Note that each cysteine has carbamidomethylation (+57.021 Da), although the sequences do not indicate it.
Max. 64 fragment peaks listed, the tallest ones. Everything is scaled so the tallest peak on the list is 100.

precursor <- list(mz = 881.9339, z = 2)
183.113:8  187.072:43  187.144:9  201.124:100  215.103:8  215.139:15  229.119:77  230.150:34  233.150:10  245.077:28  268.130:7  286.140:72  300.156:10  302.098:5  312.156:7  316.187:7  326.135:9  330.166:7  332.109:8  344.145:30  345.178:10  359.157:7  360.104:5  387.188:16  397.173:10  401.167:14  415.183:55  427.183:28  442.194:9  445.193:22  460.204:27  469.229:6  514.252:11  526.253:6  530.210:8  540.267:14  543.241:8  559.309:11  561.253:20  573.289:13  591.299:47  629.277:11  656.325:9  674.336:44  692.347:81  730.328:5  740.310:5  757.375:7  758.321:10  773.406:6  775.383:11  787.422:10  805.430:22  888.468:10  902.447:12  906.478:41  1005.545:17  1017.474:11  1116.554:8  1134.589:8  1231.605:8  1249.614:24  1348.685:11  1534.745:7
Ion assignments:
mz,ion
233.15,y2
591.30,y5
692.35,y6
805.43,y7
906.48,y8
1005.55,y9
1134.59,y10
1249.61,y11
1348.69,y12
1534.75,y14
229.12,b2
286.14,b3
415.18,b4
514.25,b5
629.28,b6
758.32,b7
215.14,y2-H2O
330.17,y3-H2O
445.19,y4-H2O
573.29,y5-H2O
674.34,y6-H2O
787.42,y7-H2O
888.47,y8-H2O
1231.61,y11-H2O
268.13,b3-H2O
397.17,b4-H2O
740.31,b7-H2O
201.12,a2
387.19,a4
730.33,a7
187.07,int GE
215.10,int VD
230.15,int TK
245.08,int DE
300.16,int LGE
316.19,int TIT
326.14,int EVD-H2O
332.11,int DDT
344.15,int EVD
345.18,int TKD
359.16,int KDD
401.17,int GEVD
460.20,int TKDD
Peptide: DLGEVDEVTITKDDTL (almost certain, 99%)
Bond coverage: 11 of 15; Measured neutral mass: 1761.853 Da

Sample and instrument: Sample: Caenorhabditis elegans. Sample details: strain: syp-4::ha(ie29); gfp::cosa-1(meIs8); genotype: HA-tagged SYP-4, GFP-tagged COSA-1; material: meiotic nuclei from germline; time: young adult (48 hours after L1); medium: peptone-enriched nematode growth medium with E. coli OP50; treatment: bait: anti-HA antibody (SYP-4::HA); extract: anti-HA immunoprecipitation, in-gel digestion. Protein digestion was performed with chymotrypsin.